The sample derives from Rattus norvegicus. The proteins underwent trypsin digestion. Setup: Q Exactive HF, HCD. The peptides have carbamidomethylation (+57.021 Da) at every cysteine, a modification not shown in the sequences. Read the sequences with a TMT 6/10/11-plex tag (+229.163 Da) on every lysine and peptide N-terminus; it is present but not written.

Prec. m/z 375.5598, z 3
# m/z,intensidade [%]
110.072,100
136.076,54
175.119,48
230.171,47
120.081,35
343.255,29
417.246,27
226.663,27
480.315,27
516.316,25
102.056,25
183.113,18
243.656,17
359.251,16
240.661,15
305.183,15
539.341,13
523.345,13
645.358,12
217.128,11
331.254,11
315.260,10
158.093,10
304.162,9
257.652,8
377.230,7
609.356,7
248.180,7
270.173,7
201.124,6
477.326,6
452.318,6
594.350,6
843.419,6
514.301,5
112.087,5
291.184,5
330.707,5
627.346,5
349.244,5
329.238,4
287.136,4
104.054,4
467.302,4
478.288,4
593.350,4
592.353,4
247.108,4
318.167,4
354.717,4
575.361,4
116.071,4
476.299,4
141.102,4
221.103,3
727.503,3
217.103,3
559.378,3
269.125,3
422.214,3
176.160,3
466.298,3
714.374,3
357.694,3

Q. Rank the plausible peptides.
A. LHEVLER - secure, 99%

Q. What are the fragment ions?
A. {"102.06": "immonium E", "110.07": "immonium H", "112.09": "immonium R-NH3", "158.09": "y1-NH3", "175.12": "y1", "230.17": "tag ion", "240.66": "b2 2+", "287.14": "y2-NH3", "304.16": "y2", "305.18": "b3 2+", "315.26": "a1", "343.26": "b1", "354.72": "b4 2+", "417.25": "y3", "452.32": "a2", "480.32": "b2", "516.32": "y4", "609.36": "b3", "627.35": "y5-H2O", "645.36": "y5"}

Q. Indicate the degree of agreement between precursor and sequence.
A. That is an error of +2.1 ppm, since the calculated m/z is 375.5590.

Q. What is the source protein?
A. Signal transducing adaptor family member 1 (Stap1, A0ABK0LV17), residues 138 to 144.

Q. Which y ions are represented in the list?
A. y1, y2, y3, y4 and y5.